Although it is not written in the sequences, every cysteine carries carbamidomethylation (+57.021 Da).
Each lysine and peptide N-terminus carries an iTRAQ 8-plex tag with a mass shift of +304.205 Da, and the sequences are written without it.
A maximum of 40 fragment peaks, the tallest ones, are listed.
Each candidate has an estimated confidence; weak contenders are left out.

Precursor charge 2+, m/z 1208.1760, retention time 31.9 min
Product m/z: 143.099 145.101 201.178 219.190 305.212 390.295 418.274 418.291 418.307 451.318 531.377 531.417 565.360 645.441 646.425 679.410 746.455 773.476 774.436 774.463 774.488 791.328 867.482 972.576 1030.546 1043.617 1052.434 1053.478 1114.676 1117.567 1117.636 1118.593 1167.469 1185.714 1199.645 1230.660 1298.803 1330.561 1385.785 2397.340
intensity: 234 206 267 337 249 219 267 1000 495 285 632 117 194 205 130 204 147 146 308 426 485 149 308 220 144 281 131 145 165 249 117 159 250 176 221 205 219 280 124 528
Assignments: 451.318 y1; 565.360 y2; 679.410 y3; 867.482 y5; 1030.546 y6; 1117.567 y7; 1230.660 y8; 418.291 b1; 531.377 b2; 774.463 b4; 972.576 b6; 1043.617 b7; 1385.785 b11; 390.295 a1; 1199.645 precursor-NH3(2+); 305.212 cleaved tag
Suggested sequence: IINEPTAAALSYGMNNK
Probability: 0.99
Mods: only the fixed ones | Molecular formula: C92[13C]14H175N27[15N]2O32S | Monoisotopic mass: 2414.3089 Da | Mass error: +11.8 ppm | Cleavages seen: 12 of 16 | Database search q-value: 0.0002 | Precursor neutral mass: 2414.337 Da | Residues the ladder does not order: N3-E4, P5-T6, G13-M14

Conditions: Taxonomy: Arachis hypogaea. The protease here was trypsin. The data come from TripleTOF 5600.